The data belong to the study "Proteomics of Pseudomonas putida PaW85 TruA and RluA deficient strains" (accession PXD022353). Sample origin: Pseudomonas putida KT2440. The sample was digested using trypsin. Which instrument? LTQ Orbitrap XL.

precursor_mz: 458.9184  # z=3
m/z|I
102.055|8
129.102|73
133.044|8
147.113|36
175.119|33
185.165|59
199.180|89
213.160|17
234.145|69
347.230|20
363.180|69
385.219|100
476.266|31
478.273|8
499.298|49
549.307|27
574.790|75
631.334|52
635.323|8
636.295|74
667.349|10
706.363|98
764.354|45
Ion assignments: imm E 102.055 | y1-H2O+ 129.102 | y1+ 147.113 | a2+ 199.180 | y2+ 234.145 | y3+ 347.230 | y4+ 478.273 | y5+ 549.307 | y10++ 574.790 | y11++ 631.334
Shortlist:
1. LIRQEGEAMLSK (secure)
PTMs: none
Chemical formula: C58H103N17O19S
Monoisotopic mass: 1373.7337 Da
Intensity explained: 43%
Backbone bonds with an ion: 7 of 11
From protein: Ribosomal RNA large subunit methyltransferase H (rlmH, Q88DL7)
Location: 52-63
Organism: Pseudomonas putida
Order taken from the database: R3-E7
Likely interfering peptide: RIDPQGAC(cam)IGMR/3 at m/z 458.56, with y1+ 175.119 | y3+ 363.180 | b3+ 385.219 | y4+ 476.266 | y5+ 636.295 | b6+ 667.349 | y7+ 764.354